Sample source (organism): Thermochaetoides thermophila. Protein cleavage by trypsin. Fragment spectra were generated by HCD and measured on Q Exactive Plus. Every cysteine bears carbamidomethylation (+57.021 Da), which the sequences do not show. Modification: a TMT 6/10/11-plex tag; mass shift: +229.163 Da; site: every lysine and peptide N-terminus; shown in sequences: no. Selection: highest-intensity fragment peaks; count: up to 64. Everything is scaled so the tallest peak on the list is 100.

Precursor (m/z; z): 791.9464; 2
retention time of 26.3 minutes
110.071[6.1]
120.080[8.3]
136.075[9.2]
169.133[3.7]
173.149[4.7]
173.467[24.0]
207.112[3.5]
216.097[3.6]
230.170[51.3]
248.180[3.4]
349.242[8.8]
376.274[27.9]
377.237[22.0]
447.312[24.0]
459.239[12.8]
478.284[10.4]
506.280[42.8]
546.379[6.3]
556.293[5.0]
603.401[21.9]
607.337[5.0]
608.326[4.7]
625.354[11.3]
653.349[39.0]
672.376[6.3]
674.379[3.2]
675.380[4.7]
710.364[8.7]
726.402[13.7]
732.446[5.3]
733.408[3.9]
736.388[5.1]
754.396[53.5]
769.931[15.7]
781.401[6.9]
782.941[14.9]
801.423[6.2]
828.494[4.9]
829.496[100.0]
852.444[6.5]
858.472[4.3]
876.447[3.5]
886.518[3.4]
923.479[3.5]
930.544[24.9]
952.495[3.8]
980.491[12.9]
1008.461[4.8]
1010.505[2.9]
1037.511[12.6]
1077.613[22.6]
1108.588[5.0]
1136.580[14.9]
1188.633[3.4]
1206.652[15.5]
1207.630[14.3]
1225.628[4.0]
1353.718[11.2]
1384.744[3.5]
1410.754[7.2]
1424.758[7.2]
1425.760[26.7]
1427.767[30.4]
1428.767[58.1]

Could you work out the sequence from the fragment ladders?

The 2+ precursor at m/z 791.9464 corresponds to a neutral mass of 1581.878 Da.

Take water plus a proton (19.018) as the start and read the y series from the C-terminus:
y1 376.274: +357.256 = K(+229.16)
y2 447.312: +71.038 = A
y3 546.379: +99.067 = V
y4 603.401: +57.022 = G
y5 732.446: +129.045 = E
y6 829.496: +97.050 = P
y7 930.544: +101.048 = T
y8 1077.613: +147.069 = F
y9 1206.652: +129.039 = E
Difference between MH+ and the last y ion: 376.23 = F with the terminal +229.16

From the N-terminus, the b series, with one proton (1.007) as its origin:
b1 377.237: +376.230 = F with the terminal +229.16
b2 506.280: +129.043 = E
b3 653.349: +147.069 = F
b4 754.396: +101.047 = T
b6 980.491: +226.095 = a gap consistent with E + P
b7 1037.511: +57.020 = G
b8 1136.580: +99.069 = V
From the last b ion up to MH+ less water: 428.29 = a gap consistent with A + K(+229.16)

The peptide assignment is FEFTPEGVAK, for which the calculated mass is 1581.881 Da.

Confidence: 0.99
Peak annotations:
y6: 829.496
b4: 754.396
cleaved tag: 230.170
b2: 506.280
b3: 653.349
y1: 376.274
y7: 930.544
y2: 447.312
y8: 1077.613
b1: 377.237
y4: 603.401
y9: 1206.652
parent-18^2: 782.941
b8: 1136.580
a4: 726.402
b6: 980.491
b7: 1037.511
a3: 625.354
a2: 478.284
a1: 349.242
imm F: 120.080
y3: 546.379
y5: 732.446
b4-18: 736.388
a8: 1108.588
a6: 952.495
y9-18: 1188.633